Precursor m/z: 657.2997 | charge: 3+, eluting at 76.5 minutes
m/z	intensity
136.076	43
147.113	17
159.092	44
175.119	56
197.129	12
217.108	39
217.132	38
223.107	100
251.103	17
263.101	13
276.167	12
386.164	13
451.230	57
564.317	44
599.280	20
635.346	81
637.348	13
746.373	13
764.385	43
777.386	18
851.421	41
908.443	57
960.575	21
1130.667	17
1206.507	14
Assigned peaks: y1 = 175.119, y3 = 451.230, y4 = 564.317, y5 = 635.346, y6 = 764.385, y7 = 851.421, y8 = 908.443, b4 = 386.164, b6 = 599.280, b12 = 1206.507, y6-18 = 746.373, internal FD = 263.101
Possible identities:
#1 NPSSNVFDNSGSEALFER	99%
Modifications: none
Molecular formula: C83H124N24O32
Theoretical neutral mass: 1968.8813 Da
Explained intensity: 54%
Backbone bonds with an ion: 9 of 17
Taxon: Streptococcus mutans
Stretches of unproven order: N1-S4, N5-V6, F7-S10, F16-E17

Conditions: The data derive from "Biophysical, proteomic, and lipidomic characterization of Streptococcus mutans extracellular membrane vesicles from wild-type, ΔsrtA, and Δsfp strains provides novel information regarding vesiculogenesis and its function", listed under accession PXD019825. Sample from Streptococcus mutans serotype C. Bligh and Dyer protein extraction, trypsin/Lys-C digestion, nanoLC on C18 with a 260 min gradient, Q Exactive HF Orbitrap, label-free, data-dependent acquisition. Experimental condition: material: cytoplasmic membrane; medium: Terleckyj defined medium; genotype: srtA deletion. The protease used was trypsin. Source instrument: Q Exactive HF.